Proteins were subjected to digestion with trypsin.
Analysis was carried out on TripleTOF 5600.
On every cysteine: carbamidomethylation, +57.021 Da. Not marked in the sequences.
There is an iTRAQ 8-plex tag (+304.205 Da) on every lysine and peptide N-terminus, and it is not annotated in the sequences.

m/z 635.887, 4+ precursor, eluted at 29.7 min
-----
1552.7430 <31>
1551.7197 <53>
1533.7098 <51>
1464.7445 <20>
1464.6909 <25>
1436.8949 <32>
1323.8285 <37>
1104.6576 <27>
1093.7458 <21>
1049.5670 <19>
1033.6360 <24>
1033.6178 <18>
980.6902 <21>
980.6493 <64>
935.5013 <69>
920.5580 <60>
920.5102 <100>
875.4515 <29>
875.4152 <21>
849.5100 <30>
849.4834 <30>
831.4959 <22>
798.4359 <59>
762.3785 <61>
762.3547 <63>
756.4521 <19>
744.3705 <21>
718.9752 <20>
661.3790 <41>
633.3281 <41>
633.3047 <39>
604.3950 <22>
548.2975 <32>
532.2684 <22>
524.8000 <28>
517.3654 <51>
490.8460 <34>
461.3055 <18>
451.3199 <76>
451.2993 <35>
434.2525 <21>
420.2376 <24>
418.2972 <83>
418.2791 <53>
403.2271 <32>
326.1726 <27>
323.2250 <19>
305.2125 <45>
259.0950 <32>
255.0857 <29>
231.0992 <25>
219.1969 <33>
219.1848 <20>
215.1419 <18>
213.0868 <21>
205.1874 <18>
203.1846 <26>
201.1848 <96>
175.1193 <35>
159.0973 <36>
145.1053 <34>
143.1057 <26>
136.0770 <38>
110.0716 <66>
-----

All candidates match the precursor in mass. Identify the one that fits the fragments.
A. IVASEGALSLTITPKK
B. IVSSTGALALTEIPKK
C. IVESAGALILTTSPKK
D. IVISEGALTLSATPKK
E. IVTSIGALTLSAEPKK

B, i.e. IVSSTGALALTEIPKK. b and y ions matched: 5 for A, 12 for B, 5 for C, 5 for D and 5 for E.

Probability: 99%
Peak identities:
451.3199	y1 +K
980.6902	y3 +PK
490.8460	y3^2
1093.7458	y4 +I
1323.8285	y6 +TE
718.9752	y7^2 +L
418.2972	b1 +I
517.3654	b2 +V
604.3950	b3 +S
849.5100	b6 +STG
1033.6178	b8 +AL
1104.6576	b9 +A
831.4959	b6-18
305.2125	whole tag
Likely interfering peptide: ENLHHIWDDSIIETEVER, charge 4, m/z 635.56; its peaks: y1 175.1193, y3 403.2271, b2 548.2975, b3 661.3790, y7 875.4515, b5 935.5013